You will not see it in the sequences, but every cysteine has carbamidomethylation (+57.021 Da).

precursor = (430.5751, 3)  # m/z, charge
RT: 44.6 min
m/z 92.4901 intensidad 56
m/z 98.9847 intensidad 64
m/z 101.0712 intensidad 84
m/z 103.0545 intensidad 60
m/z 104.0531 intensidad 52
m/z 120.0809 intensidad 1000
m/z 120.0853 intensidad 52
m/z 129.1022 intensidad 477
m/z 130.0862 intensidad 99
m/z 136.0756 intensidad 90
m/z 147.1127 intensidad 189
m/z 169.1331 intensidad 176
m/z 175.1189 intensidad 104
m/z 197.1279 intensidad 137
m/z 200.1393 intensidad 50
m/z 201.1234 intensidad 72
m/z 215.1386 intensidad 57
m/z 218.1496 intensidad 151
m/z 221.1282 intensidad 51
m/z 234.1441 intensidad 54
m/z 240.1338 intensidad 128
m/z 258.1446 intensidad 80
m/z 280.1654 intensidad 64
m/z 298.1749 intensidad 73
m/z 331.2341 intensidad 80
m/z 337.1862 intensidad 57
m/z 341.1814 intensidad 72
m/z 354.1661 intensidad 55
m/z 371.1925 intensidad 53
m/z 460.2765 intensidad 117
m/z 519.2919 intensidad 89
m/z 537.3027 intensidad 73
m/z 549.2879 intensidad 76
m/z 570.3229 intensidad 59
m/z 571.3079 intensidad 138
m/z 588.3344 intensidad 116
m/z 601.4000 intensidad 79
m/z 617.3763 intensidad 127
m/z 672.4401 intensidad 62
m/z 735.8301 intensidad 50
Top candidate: EKPVTFQELAK
Confidence: very high
Mods: none; Molecular formula: C59H96N14O18; Explained intensity: 74%; Backbone bonds with an ion: 6 of 10; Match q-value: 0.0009; Protein match: Solute carrier organic anion transporter family member (LOC115595510, A0A671Y4N4); Organism: Sparus aurata; Observed mass: 1288.703 Da; Residues whose order the peaks leave open: E1-K2, P3-F6
Peak annotations: immonium Q 101.0712; immonium F 120.0809; y1-H2O 129.1022; y1-NH3 130.0862; y1 147.1127; int. PV-CO 169.1331; int. PV 197.1279; y2-H2O 200.1393; y2-NH3 201.1234; y2 218.1496; b2-H2O 240.1338; b2 258.1446; int. PVT-H2O 280.1654; int. PVT 298.1749; y3 331.2341; b3-H2O 337.1862; int. QEL 371.1925; y4 460.2765; b5-H2O 537.3027; y5-H2O 570.3229; y5-NH3 571.3079; y5 588.3344

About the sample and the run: In terms of species, the sample is from Sparus aurata. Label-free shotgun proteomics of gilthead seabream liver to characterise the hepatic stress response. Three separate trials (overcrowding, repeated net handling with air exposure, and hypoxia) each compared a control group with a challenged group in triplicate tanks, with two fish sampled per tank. The sample: material: liver; trial: overcrowding; time: 54 days. For digestion, trypsin was used. Tandem mass spectra were obtained on Q Exactive.